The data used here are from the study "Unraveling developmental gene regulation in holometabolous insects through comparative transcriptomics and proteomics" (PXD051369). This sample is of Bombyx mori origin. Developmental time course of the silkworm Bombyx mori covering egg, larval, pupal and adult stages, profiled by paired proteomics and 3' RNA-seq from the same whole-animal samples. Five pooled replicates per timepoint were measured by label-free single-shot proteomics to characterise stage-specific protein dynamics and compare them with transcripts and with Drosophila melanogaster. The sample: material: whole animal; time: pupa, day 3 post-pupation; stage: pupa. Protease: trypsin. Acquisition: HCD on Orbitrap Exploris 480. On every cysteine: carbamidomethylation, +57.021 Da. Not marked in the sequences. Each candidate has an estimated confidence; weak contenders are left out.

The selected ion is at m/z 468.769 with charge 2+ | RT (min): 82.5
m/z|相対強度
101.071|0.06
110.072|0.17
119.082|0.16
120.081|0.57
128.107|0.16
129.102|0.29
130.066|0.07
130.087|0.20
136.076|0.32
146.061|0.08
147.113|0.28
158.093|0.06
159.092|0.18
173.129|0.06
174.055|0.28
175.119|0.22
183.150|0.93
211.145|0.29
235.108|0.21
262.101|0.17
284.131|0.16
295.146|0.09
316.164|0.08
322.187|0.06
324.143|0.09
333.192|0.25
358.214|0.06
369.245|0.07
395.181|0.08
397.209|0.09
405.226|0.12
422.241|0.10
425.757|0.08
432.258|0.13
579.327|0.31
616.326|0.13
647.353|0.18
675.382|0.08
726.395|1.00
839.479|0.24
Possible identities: {"PIFFVASR": "99%"}
Calculated monoisotopic mass: 935.5229 Da
Explained intensity: 53%
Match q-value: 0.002
Protein match: 5-oxoprolinase (A0A8R2GCF5)
Stretches of unproven order: none
Fragment annotation:
| m/z | ion |
|---|---|
| 726.395 | y6 |
| 183.150 | a2 |
| 120.081 | immonium F |
| 579.327 | y5 |
| 211.145 | b2 |
| 333.192 | y3 |
| 839.479 | y7 |
| 175.119 | y1 |
| 432.258 | y4 |
| 295.146 | internal-FF |
| 316.164 | y3-NH3 |
| 675.382 | b6 |
| 358.214 | b3 |
| 158.093 | y1-NH3 |